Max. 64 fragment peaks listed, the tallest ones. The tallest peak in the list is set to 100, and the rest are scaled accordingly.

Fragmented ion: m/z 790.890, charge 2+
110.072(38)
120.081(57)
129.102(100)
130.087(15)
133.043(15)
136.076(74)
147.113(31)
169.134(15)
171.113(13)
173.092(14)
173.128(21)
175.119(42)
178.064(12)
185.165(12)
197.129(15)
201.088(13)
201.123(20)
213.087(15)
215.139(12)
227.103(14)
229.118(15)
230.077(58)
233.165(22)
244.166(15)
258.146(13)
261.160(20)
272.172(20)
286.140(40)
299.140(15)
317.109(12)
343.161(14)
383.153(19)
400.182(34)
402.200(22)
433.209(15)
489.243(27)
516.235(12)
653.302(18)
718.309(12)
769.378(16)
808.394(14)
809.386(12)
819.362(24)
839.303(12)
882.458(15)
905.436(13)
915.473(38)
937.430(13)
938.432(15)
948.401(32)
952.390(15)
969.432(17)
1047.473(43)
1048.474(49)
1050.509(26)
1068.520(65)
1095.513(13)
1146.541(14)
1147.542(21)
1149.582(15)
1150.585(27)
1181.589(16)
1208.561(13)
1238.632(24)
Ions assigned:
129.102	y1-18
136.076	imm Y
1068.520	y9
230.077	b2
400.182	b4
147.113	y1
1050.509	y9-18
1238.632	y11
383.153	b4-17
769.378	y6
882.458	y7
130.087	y1-17
343.161	b3
Proposed sequence: DNLGIGELSDYEKK (confidence 90%)
Mods: none | Calculated monoisotopic mass: 1579.7730 Da | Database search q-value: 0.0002 | Precursor neutral mass: 1579.765 Da

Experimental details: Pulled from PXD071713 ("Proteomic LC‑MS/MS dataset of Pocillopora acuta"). The sample is from Pocillopora acuta. Recorded for this sample: material: whole larvae (pool of 10); time: planula larva. Digestion: trypsin. The fragmentation method was HCD, and the measurements were made on Q Exactive HF.